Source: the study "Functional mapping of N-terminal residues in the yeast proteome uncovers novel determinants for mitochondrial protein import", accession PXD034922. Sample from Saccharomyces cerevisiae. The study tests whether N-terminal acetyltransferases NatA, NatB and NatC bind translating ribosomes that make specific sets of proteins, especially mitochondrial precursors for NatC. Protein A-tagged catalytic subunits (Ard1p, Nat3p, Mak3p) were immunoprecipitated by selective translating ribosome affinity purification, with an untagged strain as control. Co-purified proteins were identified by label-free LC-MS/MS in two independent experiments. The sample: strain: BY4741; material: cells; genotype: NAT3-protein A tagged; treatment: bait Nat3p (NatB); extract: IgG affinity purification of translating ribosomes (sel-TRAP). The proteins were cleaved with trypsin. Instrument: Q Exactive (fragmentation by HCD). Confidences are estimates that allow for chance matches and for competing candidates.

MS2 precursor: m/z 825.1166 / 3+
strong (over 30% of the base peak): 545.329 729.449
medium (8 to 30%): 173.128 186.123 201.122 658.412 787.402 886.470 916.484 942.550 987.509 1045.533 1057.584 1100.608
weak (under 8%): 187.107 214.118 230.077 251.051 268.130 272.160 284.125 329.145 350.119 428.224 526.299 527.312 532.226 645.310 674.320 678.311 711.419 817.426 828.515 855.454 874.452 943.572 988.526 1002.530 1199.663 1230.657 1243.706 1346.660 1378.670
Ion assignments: 186.123 [b2]; 187.107 [int. SV]; 214.118 [int. NV]; 230.077 [int. DN]; 329.145 [int. VDN]; 526.299 [int. PPLFA]; 527.312 [y5-18]; 545.329 [y5]; 658.412 [y6]; 711.419 [b7]; 729.449 [y7]; 828.515 [y8]; 942.550 [y9]; 1002.530 [b9]; 1057.584 [y10]; 1199.663 [y22-18(2+)]; 1230.657 [b11]; 1243.706 [y12]
Best candidate: GKPPLFAYQVESVDNVAIPSTLK
Confidence: 90%
Chemical formula: C114H181N27O34 | Theoretical neutral mass: 2472.3264 Da | Bonds covered: 10 of 22 | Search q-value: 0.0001 | Protein: ATP-dependent RNA helicase DBP8 (DBP8, P38719) | Position in protein: 206-228 | Taxon: Saccharomyces cerevisiae | Observed mass: 2472.328 Da